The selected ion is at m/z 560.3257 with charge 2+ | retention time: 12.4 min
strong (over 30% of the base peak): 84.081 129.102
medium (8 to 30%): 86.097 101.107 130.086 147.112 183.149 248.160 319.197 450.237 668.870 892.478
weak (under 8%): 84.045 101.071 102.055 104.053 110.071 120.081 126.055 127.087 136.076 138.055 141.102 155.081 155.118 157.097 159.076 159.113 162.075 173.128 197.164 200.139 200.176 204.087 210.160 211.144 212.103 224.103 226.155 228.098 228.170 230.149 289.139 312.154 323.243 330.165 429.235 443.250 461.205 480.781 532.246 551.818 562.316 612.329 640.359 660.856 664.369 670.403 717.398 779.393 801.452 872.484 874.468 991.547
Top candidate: KVLDTIMATK [0.99]
Chemical formula: C49H90N12O15S
Share of listed intensity explained: 71%
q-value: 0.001
Protein match: Protein mono-ADP-ribosyltransferase PARP14 (PARP14, Q460N5)
Location: 278-287
Taxon: Homo sapiens
Neutral mass: 1118.637 Da
Ions assigned: immonium K-NH3 at 84.081, immonium L/I at 86.097, a(1)+ at 101.107, immonium M at 104.053, y(1)-H2O+ at 129.102, y(1)-NH3+ at 130.086, y(1)+ at 147.112, a(2)+ at 200.176, b(2)-H2O+ at 210.160, b(2)-NH3+ at 211.144, b(2)+ at 228.170, y(2)-H2O+ at 230.149, y(2)+ at 248.160, internal-LDT-H2O at 312.154, y(3)+ at 319.197, b(3)-H2O+ at 323.243, internal-LDT at 330.165, internal-VLDT at 429.235, internal-LDTI at 443.250, y(4)+ at 450.237, internal-DTIM at 461.205, y(6)+ at 664.369, y(7)+ at 779.393, b(7)+ at 801.452, b(8)+ at 872.484, y(8)-H2O+ at 874.468, y(8)+ at 892.478, y(9)+ at 991.547

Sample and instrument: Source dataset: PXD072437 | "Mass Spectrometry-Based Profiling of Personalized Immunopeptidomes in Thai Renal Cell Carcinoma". The sample analysed here came from Homo sapiens. Conditions of this sample: material: kidney tumour tissue; clinical group: renal cell carcinoma; extract: HLA class I immunopeptides (W6/32 immunoprecipitation); fraction: 2. The peptides were measured without protease digestion. Instrument: Q Exactive HF.